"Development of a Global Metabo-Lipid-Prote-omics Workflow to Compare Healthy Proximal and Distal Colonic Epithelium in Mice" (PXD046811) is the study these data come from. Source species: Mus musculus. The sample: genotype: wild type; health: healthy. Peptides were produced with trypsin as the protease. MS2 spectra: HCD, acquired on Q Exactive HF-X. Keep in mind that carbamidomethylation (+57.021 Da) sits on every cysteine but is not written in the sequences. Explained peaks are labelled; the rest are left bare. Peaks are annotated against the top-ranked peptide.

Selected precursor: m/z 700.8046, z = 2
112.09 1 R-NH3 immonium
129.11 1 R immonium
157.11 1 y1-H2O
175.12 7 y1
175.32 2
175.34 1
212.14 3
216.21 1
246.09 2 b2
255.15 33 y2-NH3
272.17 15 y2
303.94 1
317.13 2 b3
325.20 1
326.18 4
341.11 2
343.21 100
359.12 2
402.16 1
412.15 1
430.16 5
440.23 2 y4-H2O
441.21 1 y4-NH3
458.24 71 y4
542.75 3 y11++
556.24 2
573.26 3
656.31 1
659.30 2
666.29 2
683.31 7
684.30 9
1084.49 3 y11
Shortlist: {"NMAPGAGCSPGEPR": "90%"}
Formula: C55H89N19O20S2
Calculated mass: 1399.5973 Da
Precursor mass error: -1.9 ppm
Matched intensity: 49%
Cleavages seen: 5 of 13
Species: Mus musculus